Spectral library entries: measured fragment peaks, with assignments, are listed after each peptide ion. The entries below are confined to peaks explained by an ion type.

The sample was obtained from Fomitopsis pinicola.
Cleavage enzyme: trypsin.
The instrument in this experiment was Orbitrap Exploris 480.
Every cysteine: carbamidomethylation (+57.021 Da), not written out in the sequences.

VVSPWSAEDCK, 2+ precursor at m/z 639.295
129.102   0.25 <y1-H2O>
159.092   0.24 <imm(W)>
171.149   1.00 <a2>
199.145   0.63 <b2>
307.144   0.44 <y2>
496.711   0.43 <y8 2+>
622.261   0.38 <y5>
709.282   0.80 <y6>
895.366   0.39 <y7>
992.418   0.38 <y8>
1079.454   0.54 <y9>
Conf.: 99%

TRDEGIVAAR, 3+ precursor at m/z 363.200
143.082   0.12 <int. AA>
143.118   0.16 <int. GI-CO>
158.093   0.26 <y1-NH3>
171.112   0.10 <int. GI>
175.119   1.00 <y1>
208.635   0.10 <y4 2+>
229.130   0.18 <y2-NH3>
246.156   0.26 <y2>
300.166   0.08 <y3-NH3>
317.194   0.94 <y3>
373.183   0.08 <b3>
416.261   0.83 <y4>
502.227   0.18 <b4>
559.248   1.00 <b5>
644.338   0.50 <a6>
672.332   0.38 <b6>
Conf.: 99%

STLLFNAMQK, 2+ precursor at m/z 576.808
120.081   0.43 <imm(F)>
129.103   0.39 <y1-H2O>
130.087   0.16 <y1-NH3>
147.113   0.33 <y1>
161.092   0.27 <a2>
171.076   0.32 <b2-H2O>
189.088   0.43 <b2>
257.163   0.12 <y2-H2O>
258.145   0.25 <y2-NH3>
275.172   0.32 <y2>
284.161   1.00 <b3-H2O>
302.171   0.33 <b3>
333.156   0.28 <int. FNA>
406.213   0.21 <y3>
477.250   0.26 <y4>
591.296   0.25 <y5>
738.364   0.85 <y6>
851.447   0.63 <y7>
964.526   0.20 <y8>
Conf.: 99%